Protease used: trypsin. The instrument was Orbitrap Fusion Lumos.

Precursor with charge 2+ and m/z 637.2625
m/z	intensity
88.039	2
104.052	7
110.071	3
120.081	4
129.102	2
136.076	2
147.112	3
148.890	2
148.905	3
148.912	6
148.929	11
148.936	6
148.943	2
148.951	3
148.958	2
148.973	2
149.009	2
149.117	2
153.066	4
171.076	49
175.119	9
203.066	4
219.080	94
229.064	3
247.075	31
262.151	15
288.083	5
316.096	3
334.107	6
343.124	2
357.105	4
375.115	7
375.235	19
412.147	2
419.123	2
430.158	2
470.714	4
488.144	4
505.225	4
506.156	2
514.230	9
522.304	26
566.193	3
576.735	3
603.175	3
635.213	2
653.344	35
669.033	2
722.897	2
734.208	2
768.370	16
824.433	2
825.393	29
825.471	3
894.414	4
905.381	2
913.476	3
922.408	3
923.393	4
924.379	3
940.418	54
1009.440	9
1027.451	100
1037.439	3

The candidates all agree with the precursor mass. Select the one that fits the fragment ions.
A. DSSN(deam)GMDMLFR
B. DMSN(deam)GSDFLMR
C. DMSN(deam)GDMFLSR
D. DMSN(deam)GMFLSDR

Answer: C, DMSN(deam)GDMFLSR.

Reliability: near certain
Fragment annotation:
ion	m/z
a1	88.039
immonium M	104.052
immonium F	120.081
y1	175.119
int SN(deam)	203.066
a2	219.080
b2-H2O	229.064
b2	247.075
y2	262.151
int N(deam)GD	288.083
b3-H2O	316.096
b3	334.107
int SN(deam)GD	375.115
y3	375.235
int N(deam)GDM	419.123
y8++	470.714
b5-H2O	488.144
y9-H2O++	505.225
b5	506.156
y9++	514.230
y4	522.304
b6-H2O	603.175
y5	653.344
b7-H2O	734.208
y6	768.370
y7	825.393
y8-H2O	922.408
y8-NH3	923.393
y8	940.418
y9-H2O	1009.440
y9	1027.451